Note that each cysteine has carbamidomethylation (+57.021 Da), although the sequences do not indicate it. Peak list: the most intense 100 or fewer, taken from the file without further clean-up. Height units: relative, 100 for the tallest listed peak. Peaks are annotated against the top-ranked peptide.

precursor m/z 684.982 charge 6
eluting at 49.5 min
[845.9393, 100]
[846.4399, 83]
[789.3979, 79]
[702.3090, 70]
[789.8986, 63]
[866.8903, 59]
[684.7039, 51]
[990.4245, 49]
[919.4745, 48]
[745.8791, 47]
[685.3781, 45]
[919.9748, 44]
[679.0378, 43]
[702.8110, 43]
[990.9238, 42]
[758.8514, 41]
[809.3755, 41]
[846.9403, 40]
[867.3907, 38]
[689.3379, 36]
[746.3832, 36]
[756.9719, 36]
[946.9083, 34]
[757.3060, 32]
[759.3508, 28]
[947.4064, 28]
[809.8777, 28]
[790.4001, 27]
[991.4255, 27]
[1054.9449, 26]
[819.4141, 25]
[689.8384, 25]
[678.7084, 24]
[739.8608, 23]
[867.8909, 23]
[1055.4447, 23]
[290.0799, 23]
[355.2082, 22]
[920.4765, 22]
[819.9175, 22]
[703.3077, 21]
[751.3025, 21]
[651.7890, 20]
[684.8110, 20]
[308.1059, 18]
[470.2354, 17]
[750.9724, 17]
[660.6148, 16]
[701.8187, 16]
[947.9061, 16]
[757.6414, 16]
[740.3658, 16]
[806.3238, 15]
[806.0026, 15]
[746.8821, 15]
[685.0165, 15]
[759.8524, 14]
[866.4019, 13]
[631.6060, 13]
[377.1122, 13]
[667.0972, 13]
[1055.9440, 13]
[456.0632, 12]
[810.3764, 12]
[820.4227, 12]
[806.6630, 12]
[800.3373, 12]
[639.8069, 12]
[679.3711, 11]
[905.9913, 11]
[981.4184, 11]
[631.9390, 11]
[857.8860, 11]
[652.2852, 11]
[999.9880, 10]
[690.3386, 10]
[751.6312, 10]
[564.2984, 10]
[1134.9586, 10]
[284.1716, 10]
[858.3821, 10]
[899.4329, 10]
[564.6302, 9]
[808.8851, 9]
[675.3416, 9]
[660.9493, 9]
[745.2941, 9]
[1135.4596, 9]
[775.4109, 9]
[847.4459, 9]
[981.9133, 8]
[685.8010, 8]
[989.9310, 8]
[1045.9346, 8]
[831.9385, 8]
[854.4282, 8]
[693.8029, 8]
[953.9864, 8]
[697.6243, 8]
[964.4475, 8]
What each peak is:
- 845.94: b14^2
- 846.44: b14^2 iso1
- 789.40: b13^2
- 789.90: b13^2 iso1
- 919.47: b15^2
- 919.97: b15^2 iso1
- 846.94: b14^2 iso2
- 790.40: b13^2 iso2
- 739.86: b12^2
- 355.21: y3
- 920.48: b15^2 iso2
- 701.82: y11^2
- 740.37: b12^2 iso1
- 866.40: y14^2
- 377.11: CES internal
- 981.42: y16-NH3^2
- 857.89: y14-NH3^2
- 564.30: b14^3
- 284.17: y2
- 858.38: y14-NH3^2 iso1
- 564.63: b14^3 iso1
- 808.89: y13^2
- 847.45: b14^2 iso3
- 981.91: y16-NH3^2 iso1
- 989.93: y16^2
- 1045.93: y17-NH3^2
Proposed sequence: TVYCNVHKHEPLVLFCESCDTLTCRDCQLNAHK [probable, 90%]
Modified residues: only the fixed ones
Backbone bonds with an ion: 10 of 32
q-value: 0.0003
Protein: Transcription intermediary factor 1-beta (TRIM28, Q13263)
Protein positions: 206-238
Organism: Homo sapiens
Precursor neutral mass: 4103.848 Da
Residues the ladder does not order: T1-L12, C16-E17, S18-C19, T21-L22, T23-N30, H32-K33

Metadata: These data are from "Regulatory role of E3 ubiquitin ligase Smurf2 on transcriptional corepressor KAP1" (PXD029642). The sample was sourced from Homo sapiens. Sample conditions: strain: HEK293T; material: cells; genotype: FLAG-KAP1 overexpression. Proteolysis was carried out with trypsin. Instrument = Q Exactive; fragmentation = HCD.